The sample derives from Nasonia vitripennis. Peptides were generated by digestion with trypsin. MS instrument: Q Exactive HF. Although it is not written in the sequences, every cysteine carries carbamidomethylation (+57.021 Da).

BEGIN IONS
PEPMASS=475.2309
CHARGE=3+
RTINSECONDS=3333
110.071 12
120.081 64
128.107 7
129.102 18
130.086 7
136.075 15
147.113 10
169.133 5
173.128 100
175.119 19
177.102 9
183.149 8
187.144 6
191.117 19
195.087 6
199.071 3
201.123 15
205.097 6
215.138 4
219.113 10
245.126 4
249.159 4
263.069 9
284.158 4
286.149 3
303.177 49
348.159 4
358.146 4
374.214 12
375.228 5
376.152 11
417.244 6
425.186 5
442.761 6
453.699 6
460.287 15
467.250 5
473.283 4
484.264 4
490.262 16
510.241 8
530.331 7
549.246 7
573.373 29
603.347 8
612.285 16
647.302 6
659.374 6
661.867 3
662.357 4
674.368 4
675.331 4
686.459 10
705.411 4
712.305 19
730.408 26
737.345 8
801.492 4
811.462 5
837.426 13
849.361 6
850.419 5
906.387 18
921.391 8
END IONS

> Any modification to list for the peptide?
Modifications to report: none.

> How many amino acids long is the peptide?
The peptide has 12 residues.

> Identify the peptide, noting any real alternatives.
SIGFIGHYMDQR
Confidence in the match: near certain, 99%
Other candidates: nothing close

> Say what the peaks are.
H immonium	110.071
F immonium	120.081
Y immonium	136.075
a2	173.128
y1	175.119
internal-GF-CO	177.102
internal-GH	195.087
b2	201.123
internal-GF	205.097
y2-NH3	286.149
y2	303.177
y6++	425.186
y7++	453.699
y8++	510.241
y4	549.246
y10++	612.285
y5	712.305
y6	849.361
y7	906.387

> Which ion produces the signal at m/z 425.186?
Peak m/z 425.186 -> y6++: the last 6 residues (HYMDQR), charge 2+.

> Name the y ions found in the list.
y1, y2, y4, y5, y6, y7, y8 and y10.